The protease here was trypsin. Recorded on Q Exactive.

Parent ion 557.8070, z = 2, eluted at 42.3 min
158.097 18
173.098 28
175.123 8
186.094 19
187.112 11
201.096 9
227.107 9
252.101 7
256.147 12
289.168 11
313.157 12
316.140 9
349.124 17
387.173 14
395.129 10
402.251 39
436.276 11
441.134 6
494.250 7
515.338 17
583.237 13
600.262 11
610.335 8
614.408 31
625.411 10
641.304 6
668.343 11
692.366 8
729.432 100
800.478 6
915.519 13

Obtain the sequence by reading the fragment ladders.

The precursor's neutral mass is 1113.599 Da, given m/z 557.8070 and charge 2+.

y series from the C-terminal end, starting value H2O + H+ (19.018):
y1 175.123: +156.105 = R
y? 289.168: +114.045 = possibly N, or G + G
y? 402.251: +113.083 = L/I
y? 515.338: +113.087 = L/I
y? 614.408: +99.070 = V
y? 729.432: +115.024 = D
y? 800.478: +71.046 = A
Interval from the last y ion to the full peptide (MH+): 314.13 = possibly Q + W

b-ion series, N-terminus onward, starting at 1.007 (a proton):
b2 201.096: +200.089 = possibly A + E
b? 600.262: +399.166 = a stretch of undetermined residues

Between the cleavages of b 201.096 and y 800.478, by the precursor mass: 114.04 = N

Together the steps give <gap 200.089>NADVLL<gap 114.045>R, with each open stretch written as its mass. L stands for leucine or isoleucine, which have the same mass.

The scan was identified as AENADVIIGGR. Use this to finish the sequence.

- AE: calculated 200.080, observed 200.089
- GG: calculated 114.043, observed 114.045
The whole peptide comes to 1113.578 Da, against 1113.599 measured.

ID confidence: 0.99
Peak labels: 158.097 = y1-NH3, 173.098 = a2, 175.123 = y1, 186.094 = int(NA), 201.096 = b2, 289.168 = y3, 402.251 = y4, 515.338 = y5, 583.237 = b6-NH3, 600.262 = b6, 614.408 = y6, 729.432 = y7, 800.478 = y8